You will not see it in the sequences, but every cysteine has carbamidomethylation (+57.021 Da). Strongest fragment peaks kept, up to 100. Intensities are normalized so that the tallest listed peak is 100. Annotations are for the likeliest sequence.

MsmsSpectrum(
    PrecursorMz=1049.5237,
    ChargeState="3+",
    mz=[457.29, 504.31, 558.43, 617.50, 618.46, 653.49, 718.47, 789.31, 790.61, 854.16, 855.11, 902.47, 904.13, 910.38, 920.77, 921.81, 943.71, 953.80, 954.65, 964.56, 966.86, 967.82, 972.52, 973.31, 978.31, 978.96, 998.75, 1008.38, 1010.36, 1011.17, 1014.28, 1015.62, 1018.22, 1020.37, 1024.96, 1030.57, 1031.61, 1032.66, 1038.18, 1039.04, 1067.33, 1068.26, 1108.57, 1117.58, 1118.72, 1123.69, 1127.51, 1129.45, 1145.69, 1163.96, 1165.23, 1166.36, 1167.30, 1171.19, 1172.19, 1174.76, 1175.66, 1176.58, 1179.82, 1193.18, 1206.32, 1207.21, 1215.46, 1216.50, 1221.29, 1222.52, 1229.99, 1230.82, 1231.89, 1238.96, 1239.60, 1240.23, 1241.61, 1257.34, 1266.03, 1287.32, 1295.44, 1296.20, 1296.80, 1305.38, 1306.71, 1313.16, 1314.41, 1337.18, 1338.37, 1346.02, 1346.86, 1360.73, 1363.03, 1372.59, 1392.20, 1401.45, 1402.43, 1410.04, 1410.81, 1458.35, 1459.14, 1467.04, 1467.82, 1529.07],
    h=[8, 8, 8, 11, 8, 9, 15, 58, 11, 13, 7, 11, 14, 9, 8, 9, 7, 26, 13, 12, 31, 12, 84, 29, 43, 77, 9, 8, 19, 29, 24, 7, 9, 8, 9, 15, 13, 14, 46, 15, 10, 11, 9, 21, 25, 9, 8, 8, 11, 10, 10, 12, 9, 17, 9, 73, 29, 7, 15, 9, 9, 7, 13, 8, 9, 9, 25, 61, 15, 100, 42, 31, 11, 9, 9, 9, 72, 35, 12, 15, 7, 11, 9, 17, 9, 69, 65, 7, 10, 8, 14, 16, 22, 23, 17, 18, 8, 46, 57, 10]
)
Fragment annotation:
* 504.31 = y4
* 617.50 = y5
* 718.47 = y6
* 789.31 = y7
* 902.47 = y8
* 1030.57 = y9
* 1145.69 = y10
* 953.80 = y16^2+
* 1067.33 = y18^2+
* 1117.58 = y19^2+
* 1174.76 = y20^2+
* 1238.96 = y21^2+
* 1295.44 = y22^2+
* 1346.02 = y23^2+
* 1410.04 = y24^2+
* 1467.04 = y25^2+
* 978.31 = y25^3+
* 457.29 = b4
* 558.43 = b5
* 1241.61 = b11
* 921.81 = b16^2+
* 1179.82 = b20^2+
* 653.49 = y11^2+ or b6-18
* 1127.51 = b10 or y10-18
Rank 1: TINQTIQNTLNSLERDCDQIATLVEEK
ID confidence: 99%
Modifications: only the fixed ones | Matched intensity: 34% | Bond coverage: 17 of 26 | Order not shown by the fragments: T1-I2, L10-N11, S12-D16, V24-K27

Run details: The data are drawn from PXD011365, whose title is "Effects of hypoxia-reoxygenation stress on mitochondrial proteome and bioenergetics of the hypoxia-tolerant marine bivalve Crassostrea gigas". Sample source (organism): Magallana gigas. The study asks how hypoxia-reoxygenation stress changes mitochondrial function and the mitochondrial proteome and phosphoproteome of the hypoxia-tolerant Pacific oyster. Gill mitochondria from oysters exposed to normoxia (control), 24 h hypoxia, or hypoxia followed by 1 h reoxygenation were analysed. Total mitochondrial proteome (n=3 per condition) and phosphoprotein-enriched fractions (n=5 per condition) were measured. Recorded for this sample: material: gill mitochondria; extract: phosphoprotein-enriched mitochondrial proteins. Digestion enzyme: trypsin. Fragments were measured at unit resolution, so match them within 0.5 m/z.